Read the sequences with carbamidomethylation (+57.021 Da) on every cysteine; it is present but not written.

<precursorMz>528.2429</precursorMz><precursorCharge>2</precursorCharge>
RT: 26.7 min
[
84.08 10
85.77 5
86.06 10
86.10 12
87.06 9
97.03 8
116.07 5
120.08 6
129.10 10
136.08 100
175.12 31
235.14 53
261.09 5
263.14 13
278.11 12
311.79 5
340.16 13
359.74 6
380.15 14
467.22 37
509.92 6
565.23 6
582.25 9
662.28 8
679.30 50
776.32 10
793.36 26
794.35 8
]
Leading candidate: VYNPDYER
Certainty: 0.99
Modified residues: none; Molecular formula: C47H66N12O16; Calculated mass: 1054.4720 Da; Precursor mass error: -0.7 ppm; Intensity explained: 77%; Backbone bonds with an ion: 5 of 7; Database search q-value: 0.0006; Measured neutral mass: 1054.471 Da; Order taken from the database: V1-Y2, Y6-E7
Matched peaks: y1 (175.12) | y3 (467.22) | y4 (582.25) | y5 (679.30) | y5++ (340.16) | y6 (793.36) | b2 (263.14) | y4-NH3 (565.23) | y5-NH3 (662.28) | y6-NH3 (776.32) | a2 (235.14) | int. YN (278.11) | imm(N) (87.06) | imm(Y) (136.08)

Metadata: Proteins were subjected to digestion with trypsin. Peptides were fragmented with HCD and the spectra were recorded on Q Exactive.